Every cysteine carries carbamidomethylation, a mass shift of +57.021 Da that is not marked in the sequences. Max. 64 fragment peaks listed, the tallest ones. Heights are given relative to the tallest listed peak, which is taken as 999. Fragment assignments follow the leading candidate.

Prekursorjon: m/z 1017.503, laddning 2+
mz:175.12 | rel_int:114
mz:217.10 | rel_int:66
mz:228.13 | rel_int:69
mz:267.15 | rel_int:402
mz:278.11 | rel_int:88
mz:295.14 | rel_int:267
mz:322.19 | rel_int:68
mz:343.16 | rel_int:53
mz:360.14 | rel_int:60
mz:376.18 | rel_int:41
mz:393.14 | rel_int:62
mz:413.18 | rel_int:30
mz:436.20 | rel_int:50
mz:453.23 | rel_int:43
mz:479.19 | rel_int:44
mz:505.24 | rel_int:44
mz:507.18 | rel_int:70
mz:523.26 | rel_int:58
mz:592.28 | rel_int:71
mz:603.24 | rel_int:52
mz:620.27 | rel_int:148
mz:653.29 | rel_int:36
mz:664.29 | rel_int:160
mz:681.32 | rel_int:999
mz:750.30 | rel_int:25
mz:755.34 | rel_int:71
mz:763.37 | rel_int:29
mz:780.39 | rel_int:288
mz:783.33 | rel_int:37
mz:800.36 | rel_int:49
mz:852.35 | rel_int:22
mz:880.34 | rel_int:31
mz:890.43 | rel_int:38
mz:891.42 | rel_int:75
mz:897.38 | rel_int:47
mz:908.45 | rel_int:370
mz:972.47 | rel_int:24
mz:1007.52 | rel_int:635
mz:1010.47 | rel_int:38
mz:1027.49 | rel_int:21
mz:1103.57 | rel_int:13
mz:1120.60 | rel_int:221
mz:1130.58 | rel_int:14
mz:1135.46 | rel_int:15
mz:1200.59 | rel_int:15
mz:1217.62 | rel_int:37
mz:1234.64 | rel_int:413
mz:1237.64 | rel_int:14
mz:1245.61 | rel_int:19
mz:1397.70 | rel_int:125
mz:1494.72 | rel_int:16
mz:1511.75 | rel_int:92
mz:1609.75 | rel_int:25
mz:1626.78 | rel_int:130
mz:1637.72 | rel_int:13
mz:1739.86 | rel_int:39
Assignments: y1 +R = 175.12 | y2 +F = 322.19 | y3 +M = 453.23 | y5 +PM = 681.32 | y6 +V = 780.39 | y7 +Q = 908.45 | y8 +V = 1007.52 | y9 +I = 1120.60 | y10 +N = 1234.64 | y11 +Y = 1397.70 | y12 +N = 1511.75 | y13 +D = 1626.78 | y14 +I = 1739.86 | b2 +FF = 295.14 | b4 +ID = 523.26 | b6 +NY = 800.36 | b8 +NI = 1027.49 | y3-NH3 = 436.20 | y5-NH3 = 664.29 | y6-NH3 = 763.37 | y7-NH3 = 891.42 | y9-NH3 = 1103.57 | y10-NH3 = 1217.62 | y12-NH3 = 1494.72 | y13-NH3 = 1609.75 | b4-H2O = 505.24 | b5-NH3 = 620.27 | b6-NH3 = 783.33 | b7-NH3 = 897.38 | b8-NH3 = 1010.47 | a2 = 267.15 | NI internal = 228.13 | NY internal = 278.11 | IDN internal = 343.16 | PMM internal = 360.14 | FID internal = 376.18 | DNY internal = 393.14 | DNYN internal = 507.18
ID: FFIDNYNIVQVPMMFR (confidence 0.99)
Formula: C96H140N22O23S2 | Bonds covered: 13 of 15 | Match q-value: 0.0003 | From protein: Protein Z-dependent protease inhibitor (serpina10b, A0A1S3SPJ9) | Protein positions: 214-229

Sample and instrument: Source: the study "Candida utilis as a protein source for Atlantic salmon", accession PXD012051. Source organism: Salmo salar. Experimental condition: material: blood plasma. Proteins were cut into peptides with trypsin. Mass spectrometer: Q Exactive.